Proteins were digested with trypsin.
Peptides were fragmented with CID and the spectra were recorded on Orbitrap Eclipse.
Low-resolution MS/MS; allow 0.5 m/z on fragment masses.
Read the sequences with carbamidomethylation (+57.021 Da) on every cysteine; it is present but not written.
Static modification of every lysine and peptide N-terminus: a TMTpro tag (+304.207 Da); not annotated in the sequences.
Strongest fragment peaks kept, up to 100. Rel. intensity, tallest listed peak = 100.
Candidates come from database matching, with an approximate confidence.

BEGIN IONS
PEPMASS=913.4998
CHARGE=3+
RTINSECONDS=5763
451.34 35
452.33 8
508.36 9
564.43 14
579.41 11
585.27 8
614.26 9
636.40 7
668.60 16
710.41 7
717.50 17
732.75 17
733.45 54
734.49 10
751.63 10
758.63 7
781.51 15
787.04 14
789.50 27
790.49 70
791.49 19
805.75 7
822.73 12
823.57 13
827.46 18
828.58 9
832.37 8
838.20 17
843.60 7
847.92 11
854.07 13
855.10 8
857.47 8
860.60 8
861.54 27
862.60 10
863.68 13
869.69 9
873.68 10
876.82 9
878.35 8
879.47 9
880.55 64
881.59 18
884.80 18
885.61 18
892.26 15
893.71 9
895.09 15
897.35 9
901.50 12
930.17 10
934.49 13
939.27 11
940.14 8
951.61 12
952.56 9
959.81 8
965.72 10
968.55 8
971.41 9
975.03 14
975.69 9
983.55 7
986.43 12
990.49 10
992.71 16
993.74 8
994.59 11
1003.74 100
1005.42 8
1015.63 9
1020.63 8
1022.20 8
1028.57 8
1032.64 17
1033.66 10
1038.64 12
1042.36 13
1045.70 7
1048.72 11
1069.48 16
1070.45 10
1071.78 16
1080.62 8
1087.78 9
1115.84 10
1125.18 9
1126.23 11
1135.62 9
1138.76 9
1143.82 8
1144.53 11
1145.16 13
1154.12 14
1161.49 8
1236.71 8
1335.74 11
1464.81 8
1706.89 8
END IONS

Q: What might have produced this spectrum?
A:
1. WLLYPMQVELEGGQGPGQK 99%

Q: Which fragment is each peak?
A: b15++ (1003.74), y5 (790.49), b4 (880.55), y4 (733.45), y1 (451.34), b10++ (789.50), y5 13C (791.49), b3 (717.50), y8 (1032.64), b14++ (975.03), b11++ (854.07), y6-NH3 (901.50), y2 (579.41), b18++ or y9-NH3 (1144.53), b8 (1335.74), y15++ (930.17), y4 13C (734.49), y8 13C (1033.66), b12-H2O++ (873.68), b18-H2O++ (1135.62), b9 (1464.81), y1 13C (452.33), b11 (1706.89), b17++ or a6 (1080.62), b7 (1236.71), y3 (636.40)

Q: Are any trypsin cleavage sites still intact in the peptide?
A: There are none.

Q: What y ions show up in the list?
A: y1, y2, y3, y4, y5, y8 and y15.